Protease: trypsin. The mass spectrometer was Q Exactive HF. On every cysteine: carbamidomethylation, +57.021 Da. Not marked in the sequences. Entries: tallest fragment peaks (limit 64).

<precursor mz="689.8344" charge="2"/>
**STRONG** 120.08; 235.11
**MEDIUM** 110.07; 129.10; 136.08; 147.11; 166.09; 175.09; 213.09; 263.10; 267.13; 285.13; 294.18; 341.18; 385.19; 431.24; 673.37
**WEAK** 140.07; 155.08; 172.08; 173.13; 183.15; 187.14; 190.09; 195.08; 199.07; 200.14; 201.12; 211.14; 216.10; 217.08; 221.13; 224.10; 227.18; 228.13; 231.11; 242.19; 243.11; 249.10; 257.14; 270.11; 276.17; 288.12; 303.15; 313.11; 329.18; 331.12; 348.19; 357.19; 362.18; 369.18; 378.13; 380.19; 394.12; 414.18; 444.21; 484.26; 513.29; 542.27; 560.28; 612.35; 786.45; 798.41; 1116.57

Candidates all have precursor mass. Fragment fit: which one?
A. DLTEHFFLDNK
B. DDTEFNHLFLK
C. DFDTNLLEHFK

Answer: C, DFDTNLLEHFK. The b and y ions that match come to 1 for A, 1 for B and 9 for C.

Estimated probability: 99%
Assigned peaks: 147.11 y1+; 294.18 y2+; 431.24 y3+; 560.28 y4+; 673.37 y5+; 786.45 y6+; 1116.57 y9+; 263.10 b2+; 378.13 b3+; 129.10 y1-H2O+; 276.17 y2-H2O+; 542.27 y4-H2O+; 235.11 a2+; 199.07 internal DT-H2O; 200.14 internal NL-CO; 216.10 internal TN; 217.08 internal DT; 227.18 internal LL; 228.13 internal NL; 257.14 internal HF-CO; 285.13 internal HF; 313.11 internal DTN-H2O; 329.18 internal TNL; 331.12 internal DTN; 362.18 internal LEH-H2O; 380.19 internal LEH; 414.18 internal EHF; 444.21 internal DTNL; 110.07 immonium H; 120.08 immonium F